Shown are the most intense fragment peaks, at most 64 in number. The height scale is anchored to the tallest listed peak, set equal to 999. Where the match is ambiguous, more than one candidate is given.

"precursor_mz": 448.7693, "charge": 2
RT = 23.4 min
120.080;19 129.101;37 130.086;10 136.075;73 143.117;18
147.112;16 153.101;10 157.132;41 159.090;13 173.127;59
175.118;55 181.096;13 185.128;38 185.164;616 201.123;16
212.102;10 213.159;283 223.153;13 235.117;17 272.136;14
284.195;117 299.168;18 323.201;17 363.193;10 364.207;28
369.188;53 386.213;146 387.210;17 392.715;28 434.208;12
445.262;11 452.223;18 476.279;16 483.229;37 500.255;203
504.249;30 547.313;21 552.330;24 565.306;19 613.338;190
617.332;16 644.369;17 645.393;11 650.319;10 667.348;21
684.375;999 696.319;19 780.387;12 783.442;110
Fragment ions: AL-CO internal (157.13); y1 (175.12); AL internal (185.13); a2 (185.16); NP internal (212.10); b2 (213.16); y2-NH3 (272.14); b3 (284.20); ALN internal (299.17); y3-NH3 (369.19); y3 (386.21); y4-NH3 (483.23); y4 (500.26); y5 (613.34); y6-NH3 (667.35); y6 (684.38); y7 (783.44)
Ranked matches:
#1 LVALNPNR (99%)
Formula: C39H69N13O11; Theoretical neutral mass: 895.5240 Da; Precursor mass error: +0.1 ppm; Intensity explained: 82%; Cleavages seen: 6 of 7; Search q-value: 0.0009; Organism: Caenorhabditis elegans; Residues whose order the peaks leave open: P6-N7

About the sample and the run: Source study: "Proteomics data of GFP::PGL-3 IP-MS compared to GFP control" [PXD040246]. The sample was prepared from Caenorhabditis elegans. Cleaved with trypsin. Which instrument and fragmentation? Orbitrap Exploris 480 and HCD.